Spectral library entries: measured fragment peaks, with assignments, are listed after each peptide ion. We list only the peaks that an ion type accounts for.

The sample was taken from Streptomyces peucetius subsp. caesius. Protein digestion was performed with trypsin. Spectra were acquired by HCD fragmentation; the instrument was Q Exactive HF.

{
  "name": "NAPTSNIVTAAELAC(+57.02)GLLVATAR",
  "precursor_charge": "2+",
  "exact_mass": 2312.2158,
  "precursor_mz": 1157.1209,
  "mz_values": [171.114,175.119,181.097,199.108,202.082,246.157,268.128,283.141,286.140,315.168,347.203,400.183,418.243,513.268,517.310,567.246,568.240,612.333,630.397,670.349,681.325,698.348,780.387,797.407,800.502,960.529,1031.566,1144.655,1273.696,1344.735,1415.767,1499.806,1516.821,1598.842,1615.883,1728.974,1843.000,1930.027,1931.025],
  "intensity_values": [6.7,16.3,7.3,15.2,5.3,4.6,15.3,7.4,6.5,5.9,10.4,36.1,29.2,39.1,18.5,5.2,11.2,13.1,16.6,5.0,19.5,13.1,8.0,7.8,15.1,28.8,44.4,41.5,42.2,70.7,57.5,6.5,98.7,7.6,100.0,16.0,9.8,6.0,8.5],
  "assignment": ["int. GL","y1","int. PT-18","int. PT","int. SN","y2","int. PTS-18","b3","int. PTS","int. SNI","y3","int. PTSN","y4","int. PTSNI","y5","b6-18","b6-17","int. PTSNIV","y6","a7","b7-17","b7","b8-17","b8","y8","y9","y10","y11","y12","y13","y14","y15-17","y15","y16-17","y16","y17","y18","y19","y19 13C"]
}
Probability: 99%